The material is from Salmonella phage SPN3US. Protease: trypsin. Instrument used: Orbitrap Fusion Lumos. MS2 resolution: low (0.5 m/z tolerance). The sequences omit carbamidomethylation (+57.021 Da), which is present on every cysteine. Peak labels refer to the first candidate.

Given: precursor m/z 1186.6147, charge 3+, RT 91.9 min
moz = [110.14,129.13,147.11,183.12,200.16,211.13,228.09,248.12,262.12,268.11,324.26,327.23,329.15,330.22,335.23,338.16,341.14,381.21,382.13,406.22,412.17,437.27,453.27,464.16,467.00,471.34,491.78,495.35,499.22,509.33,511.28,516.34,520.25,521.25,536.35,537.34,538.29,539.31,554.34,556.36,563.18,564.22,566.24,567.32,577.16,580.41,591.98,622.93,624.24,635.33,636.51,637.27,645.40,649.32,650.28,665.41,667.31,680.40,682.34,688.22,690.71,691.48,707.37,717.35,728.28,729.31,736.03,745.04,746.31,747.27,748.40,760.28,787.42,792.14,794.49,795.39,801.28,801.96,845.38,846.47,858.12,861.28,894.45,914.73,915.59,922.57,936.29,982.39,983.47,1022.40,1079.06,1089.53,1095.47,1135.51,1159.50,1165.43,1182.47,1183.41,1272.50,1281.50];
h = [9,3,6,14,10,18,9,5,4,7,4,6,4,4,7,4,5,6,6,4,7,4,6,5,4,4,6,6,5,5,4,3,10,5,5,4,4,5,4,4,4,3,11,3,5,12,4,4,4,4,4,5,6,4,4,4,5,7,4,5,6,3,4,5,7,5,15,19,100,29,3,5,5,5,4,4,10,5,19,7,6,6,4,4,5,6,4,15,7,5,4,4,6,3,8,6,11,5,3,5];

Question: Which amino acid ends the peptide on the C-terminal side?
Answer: That is lysine (K).

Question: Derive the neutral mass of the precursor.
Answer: Subtract 1.00728 from the m/z and multiply the result by 3: 3556.822 Da.

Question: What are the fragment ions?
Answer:
| m/z | ion |
|---|---|
| 147.11 | y1 |
| 248.12 | y2 |
| 335.23 | y3 |
| 406.22 | y4 |
| 520.25 | y5 |
| 746.31 | y7 |
| 845.38 | y8 |
| 982.39 | y9 |
| 1095.47 | y10 |
| 1182.47 | y11 |
| 211.13 | b2 |
| 324.26 | b3 |
| 381.21 | b4 |
| 495.35 | b5 |
| 566.24 | b6 |
| 667.31 | b7 |
| 795.39 | b8 |
| 894.45 | b9 |
| 1159.50 | b11 |
| 580.41 | b11(2+) |
| 745.04 | b14(2+) |
| 801.28 | b15(2+) |
| 1089.53 | b20(2+) |
| 650.28 | b7-17 |
| 736.03 | b14-18(2+) |
| 183.12 | a2 |
| 110.14 | imm H |
| 567.32 | b6 M+1 |
| 747.27 | y7 M+1 |
| 846.47 | y8 M+1 |
| 983.47 | y9 M+1 |
| 1183.41 | y11 M+1 |

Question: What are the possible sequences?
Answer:
1. LPLGNATQVQHLSELLNM(ox)SDVVSLHVPENASTK: 0.99

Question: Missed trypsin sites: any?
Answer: None present.